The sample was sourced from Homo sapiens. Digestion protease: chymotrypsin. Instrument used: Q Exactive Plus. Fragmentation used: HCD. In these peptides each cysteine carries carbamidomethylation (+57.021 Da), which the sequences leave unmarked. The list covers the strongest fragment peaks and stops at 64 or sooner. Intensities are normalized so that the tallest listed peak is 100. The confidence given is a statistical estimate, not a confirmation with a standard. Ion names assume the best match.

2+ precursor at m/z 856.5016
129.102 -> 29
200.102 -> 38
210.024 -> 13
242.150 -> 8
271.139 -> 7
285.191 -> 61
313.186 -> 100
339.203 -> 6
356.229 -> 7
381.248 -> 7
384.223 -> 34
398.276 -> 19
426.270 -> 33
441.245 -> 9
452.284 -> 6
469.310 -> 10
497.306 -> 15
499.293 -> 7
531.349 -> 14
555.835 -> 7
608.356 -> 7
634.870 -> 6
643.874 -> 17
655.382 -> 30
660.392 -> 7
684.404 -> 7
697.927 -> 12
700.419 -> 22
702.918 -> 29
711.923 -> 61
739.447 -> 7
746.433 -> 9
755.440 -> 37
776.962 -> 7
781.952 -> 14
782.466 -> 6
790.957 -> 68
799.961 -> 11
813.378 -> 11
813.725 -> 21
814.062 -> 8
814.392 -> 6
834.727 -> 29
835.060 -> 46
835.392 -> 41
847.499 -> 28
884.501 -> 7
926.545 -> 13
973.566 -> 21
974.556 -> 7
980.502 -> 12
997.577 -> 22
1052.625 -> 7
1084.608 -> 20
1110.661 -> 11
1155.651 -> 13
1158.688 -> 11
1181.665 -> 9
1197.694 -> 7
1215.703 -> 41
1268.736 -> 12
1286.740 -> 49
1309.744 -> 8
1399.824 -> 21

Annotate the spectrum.
y5 531.349, y6 +E 660.392, y10 973.566, y12 +GK 1158.688, y13 +G 1215.703, y13 2+ 608.356, y14 +A 1286.740, y14 2+ 643.874, y15 +I 1399.824, y15 2+ 700.419, b3 +AGA 200.102, b4 +I 313.186, b5 +I 426.270, b6 +A 497.306, b9 +GGK 739.447, b13 1052.625, b14 +E 1181.665, b15 2+ +K 655.382, b16 2+ +I 711.923, b17 2+ +S 755.440, b18 2+ +A 790.957, y13-H2O 1197.694, y14-H2O 1268.736, y14-H2O 2+ 634.870, b16-H2O 2+ 702.918, b17-H2O 2+ 746.433, b18-H2O 2+ 781.952, a4 285.191, a5 398.276, a6 469.310, parent-H2O 2+ 847.499, int. GAI 242.150

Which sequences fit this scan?
#1 AGAIIAGGKGGAKEKISAL	firm